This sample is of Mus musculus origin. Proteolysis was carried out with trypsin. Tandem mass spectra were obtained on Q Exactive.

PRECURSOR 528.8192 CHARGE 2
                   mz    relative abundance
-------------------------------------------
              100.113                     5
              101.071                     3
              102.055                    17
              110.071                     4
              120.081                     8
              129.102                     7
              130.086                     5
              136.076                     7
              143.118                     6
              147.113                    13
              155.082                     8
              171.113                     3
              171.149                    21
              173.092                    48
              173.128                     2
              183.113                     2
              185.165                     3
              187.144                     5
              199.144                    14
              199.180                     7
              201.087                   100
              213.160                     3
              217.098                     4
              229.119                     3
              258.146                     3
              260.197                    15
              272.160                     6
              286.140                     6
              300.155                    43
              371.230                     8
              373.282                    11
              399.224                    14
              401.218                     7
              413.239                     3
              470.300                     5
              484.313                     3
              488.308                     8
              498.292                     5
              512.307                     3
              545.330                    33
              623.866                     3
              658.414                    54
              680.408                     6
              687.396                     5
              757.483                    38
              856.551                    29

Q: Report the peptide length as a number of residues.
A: Length: 10 residues.

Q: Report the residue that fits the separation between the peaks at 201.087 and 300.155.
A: A residue mass of 99.068, that of valine (V), matches the observed gap of 99.068.

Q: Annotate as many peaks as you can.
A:
y1+: 147.11
y2+: 260.20
y3+: 373.28
y4+: 488.31
y5+: 545.33
y6+: 658.41
y7+: 757.48
y8+: 856.55
b2+: 201.09
b3+: 300.16
b4+: 399.22
b5+: 512.31
y1-H2O+: 129.10
y1-NH3+: 130.09
y4-H2O+: 470.30
a2+: 173.09
a3+: 272.16
a4+: 371.23
a5+: 484.31
internal LG-CO: 143.12
internal LG: 171.11
internal VV-CO: 171.15
internal VL-CO: 185.17
internal VV: 199.14
internal VL: 213.16
internal EV: 229.12
internal LGN(deam): 286.14
imm E: 102.06

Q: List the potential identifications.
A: AEVVLGN(deam)IIK (confidence 0.99)

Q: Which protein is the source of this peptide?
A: Voltage-gated potassium channel subunit beta-2 (Kcnab2, P62482), residues 95 to 104.

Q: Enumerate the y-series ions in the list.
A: y1, y2, y3, y4, y5, y6, y7 and y8.

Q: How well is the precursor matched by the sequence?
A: The expected m/z is 528.8186, making the error +1.1 ppm.